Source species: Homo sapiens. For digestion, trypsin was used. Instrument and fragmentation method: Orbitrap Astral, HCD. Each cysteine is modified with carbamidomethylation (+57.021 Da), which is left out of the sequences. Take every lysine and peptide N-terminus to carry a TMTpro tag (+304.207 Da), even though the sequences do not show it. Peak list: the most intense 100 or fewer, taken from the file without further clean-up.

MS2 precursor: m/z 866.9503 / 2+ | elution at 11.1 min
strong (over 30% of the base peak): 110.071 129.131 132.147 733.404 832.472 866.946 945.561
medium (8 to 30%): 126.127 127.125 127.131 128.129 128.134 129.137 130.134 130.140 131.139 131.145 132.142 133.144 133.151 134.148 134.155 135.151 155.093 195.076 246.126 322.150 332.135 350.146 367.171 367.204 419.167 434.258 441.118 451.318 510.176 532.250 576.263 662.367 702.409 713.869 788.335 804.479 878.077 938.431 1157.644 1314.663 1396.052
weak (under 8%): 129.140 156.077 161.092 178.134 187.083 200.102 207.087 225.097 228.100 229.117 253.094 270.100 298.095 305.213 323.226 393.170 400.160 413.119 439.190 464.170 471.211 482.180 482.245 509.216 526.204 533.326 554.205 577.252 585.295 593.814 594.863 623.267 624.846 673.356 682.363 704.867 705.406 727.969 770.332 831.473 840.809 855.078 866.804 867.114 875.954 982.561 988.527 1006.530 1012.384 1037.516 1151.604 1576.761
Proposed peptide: EVEAVIPDHCIF
Confidence: 0.99
PTMs: only the fixed ones
Calculated monoisotopic mass: 1731.8826 Da
Explained intensity: 65%
Cleavages seen: 7 of 11
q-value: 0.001
Organism: Homo sapiens
Peptide ends: one end was not made by the enzyme
Marked peaks: [(832.472, "b(5)"), (733.404, "b(4)"), (110.071, "immonium H"), (129.131, "reporter"), (866.946, "precursor^2"), (945.561, "b(6)"), (132.147, "reporter"), (128.134, "reporter"), (350.146, "PDH internal"), (434.258, "b(1)"), (131.139, "reporter"), (662.367, "b(3)"), (128.129, "reporter"), (132.142, "reporter"), (127.131, "reporter"), (130.140, "reporter"), (134.148, "reporter"), (133.151, "reporter"), (127.125, "reporter"), (131.145, "reporter"), (129.137, "reporter"), (510.176, "PDHC internal"), (134.155, "reporter"), (135.151, "reporter"), (1157.644, "b(8)"), (130.134, "reporter"), (126.127, "reporter"), (133.144, "reporter"), (804.479, "a(5)"), (788.335, "y(6)"), (576.263, "y(4)"), (526.204, "DHCI internal"), (533.326, "b(2)"), (305.213, "cleaved tag"), (129.140, "reporter"), (770.332, "y(6)-18")]